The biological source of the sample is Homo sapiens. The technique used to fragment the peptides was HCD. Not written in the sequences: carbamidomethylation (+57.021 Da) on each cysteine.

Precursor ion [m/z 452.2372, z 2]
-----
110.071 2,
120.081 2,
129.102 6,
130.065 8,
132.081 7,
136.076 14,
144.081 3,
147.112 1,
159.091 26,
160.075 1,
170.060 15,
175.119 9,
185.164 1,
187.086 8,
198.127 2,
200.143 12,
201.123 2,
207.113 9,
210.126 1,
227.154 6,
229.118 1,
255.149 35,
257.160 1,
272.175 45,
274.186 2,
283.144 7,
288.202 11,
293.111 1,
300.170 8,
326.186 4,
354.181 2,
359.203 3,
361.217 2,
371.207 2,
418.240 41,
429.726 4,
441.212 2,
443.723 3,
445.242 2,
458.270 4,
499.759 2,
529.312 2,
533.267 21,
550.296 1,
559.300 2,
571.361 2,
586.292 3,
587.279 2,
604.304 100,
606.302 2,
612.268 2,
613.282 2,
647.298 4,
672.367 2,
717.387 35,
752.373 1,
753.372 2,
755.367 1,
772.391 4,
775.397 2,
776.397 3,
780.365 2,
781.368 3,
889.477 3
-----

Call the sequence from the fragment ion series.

With m/z 452.2372 and charge 2+, the precursor has a neutral mass of 902.460 Da.

Beginning at water plus a proton (19.018), read the y ions from the C-terminus:
y1 175.119: +156.101 = R
y2 274.186: +99.067 = V
y3 361.217: +87.031 = S
y4 418.240: +57.023 = G
y5 533.267: +115.027 = D
y6 604.304: +71.037 = A
y7 717.387: +113.083 = L/I
Subtracting the last y ion from MH+: 186.08 = W

b-ion series, N-terminus onward, starting at 1.007 (a proton):
b2 300.170: +299.163 = a gap that may be L/I + W (this step gives no order)
b3 371.207: +71.037 = A

WLADGSVR is the matched peptide, and its calculated mass is 902.461 Da. These steps cannot tell L from I.

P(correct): 99%
Labelled peaks: 604.304 [y(6)], 272.175 [a(2)], 418.240 [y(4)], 717.387 [y(7)], 159.091 [imm W], 533.267 [y(5)], 175.119 [y(1)], 300.170 [b(2)], 443.723 [p-NH3++], 586.292 [y(6)-H2O], 587.279 [y(6)-NH3], 371.207 [b(3)], 361.217 [y(3)], 274.186 [y(2)], 257.160 [y(2)-NH3]